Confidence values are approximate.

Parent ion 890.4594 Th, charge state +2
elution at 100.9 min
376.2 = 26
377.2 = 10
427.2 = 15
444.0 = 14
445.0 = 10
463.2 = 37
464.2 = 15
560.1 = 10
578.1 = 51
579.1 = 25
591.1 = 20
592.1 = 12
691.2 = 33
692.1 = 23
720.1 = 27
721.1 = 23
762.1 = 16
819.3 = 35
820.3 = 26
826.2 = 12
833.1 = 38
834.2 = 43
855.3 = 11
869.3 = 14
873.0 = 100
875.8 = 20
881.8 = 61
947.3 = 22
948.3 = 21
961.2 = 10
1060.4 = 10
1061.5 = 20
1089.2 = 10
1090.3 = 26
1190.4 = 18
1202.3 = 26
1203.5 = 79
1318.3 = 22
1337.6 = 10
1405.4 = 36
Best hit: (ac)-SQWFELQQLDSK(tmt)
Confidence: very strong, 99%
Modifications: acetylation on the N-terminus and a TMT 6/10/11-plex tag on K12 | Chemical formula: C78[13C]4H123N18[15N]O25 | Theoretical neutral mass: 1778.9042 Da | Mass error: +0.0 ppm | Matched intensity: 39% | Backbone bonds with an ion: 9 of 11 | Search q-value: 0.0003 | Protein's organism: Mus musculus | Stretches of unproven order: S1-W3
What each peak is: 578.1 (y3), 833.1 (b6), 463.2 (y2), 819.3 (y5), 691.2 (y4), 720.1 (b5), 1202.3 (b9), 376.2 (y1), 579.1 (y3 iso1), 947.3 (y6), 591.1 (b4), 464.2 (y2 iso1), 444.0 (b3), 1089.2 (b8), 560.1 (y3-H2O), 961.2 (b7), 1060.4 (y7)

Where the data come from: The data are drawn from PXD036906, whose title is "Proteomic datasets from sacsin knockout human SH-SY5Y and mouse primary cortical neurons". Sample organism: Mus musculus. The sample was digested using trypsin. The data were collected using CID fragmentation. Fragment tolerance: 0.5 m/z.